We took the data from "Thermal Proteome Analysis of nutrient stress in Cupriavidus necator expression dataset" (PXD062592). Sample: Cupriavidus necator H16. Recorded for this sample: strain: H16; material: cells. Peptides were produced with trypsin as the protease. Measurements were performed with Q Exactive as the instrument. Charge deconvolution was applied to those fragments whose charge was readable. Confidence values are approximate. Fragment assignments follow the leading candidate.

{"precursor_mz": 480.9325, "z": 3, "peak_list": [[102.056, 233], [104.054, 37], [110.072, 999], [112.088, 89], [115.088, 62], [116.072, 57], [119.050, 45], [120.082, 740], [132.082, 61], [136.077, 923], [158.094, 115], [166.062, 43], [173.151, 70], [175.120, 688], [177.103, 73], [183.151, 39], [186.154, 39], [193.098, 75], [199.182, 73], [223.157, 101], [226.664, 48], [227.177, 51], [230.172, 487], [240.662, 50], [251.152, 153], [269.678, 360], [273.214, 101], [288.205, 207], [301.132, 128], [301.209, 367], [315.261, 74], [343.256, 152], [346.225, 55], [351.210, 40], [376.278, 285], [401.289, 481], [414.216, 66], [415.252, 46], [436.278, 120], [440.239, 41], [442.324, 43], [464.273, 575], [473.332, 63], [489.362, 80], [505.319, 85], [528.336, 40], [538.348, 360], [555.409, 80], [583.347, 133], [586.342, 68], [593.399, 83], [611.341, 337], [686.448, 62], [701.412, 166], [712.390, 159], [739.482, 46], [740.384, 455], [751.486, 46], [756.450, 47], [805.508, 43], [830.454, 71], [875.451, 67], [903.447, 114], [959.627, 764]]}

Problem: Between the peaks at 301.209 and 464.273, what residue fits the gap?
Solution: Measured gap 163.064 versus residue mass 163.063: a match to tyrosine (Y).

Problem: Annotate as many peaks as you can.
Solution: 175.120: y1 +R, 288.205: y2 +L, 401.289: y3 +L, 538.348: y4 +H, 269.678: y4++, 701.412: y5 +Y, 351.210: y5++, 830.454: y6 +E, 301.209: b1 +[TMT6plex]-A, 464.273: b2 +Y, 611.341: b3 +F, 740.384: b4 +E, 903.447: b5 +Y, 158.094: y1-NH3, 273.214: a1, 436.278: a2, 583.347: a3, 712.390: a4, 875.451: a5, 199.182: internal-LL-CO, 223.157: internal-HL-CO, 227.177: internal-LL, 251.152: internal-HL, 301.132: internal-YH, 414.216: internal-YHL, 102.056: imm. E, 110.072: imm. H, 112.088: imm. R-NH3, 120.082: imm. F, 136.077: imm. Y, 230.172: cleaved tag

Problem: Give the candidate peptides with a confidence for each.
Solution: [TMT6plex]-AYFEYHLLR (99%)

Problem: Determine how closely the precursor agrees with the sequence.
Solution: Error in ppm: -0.5 (calculated m/z 480.9328).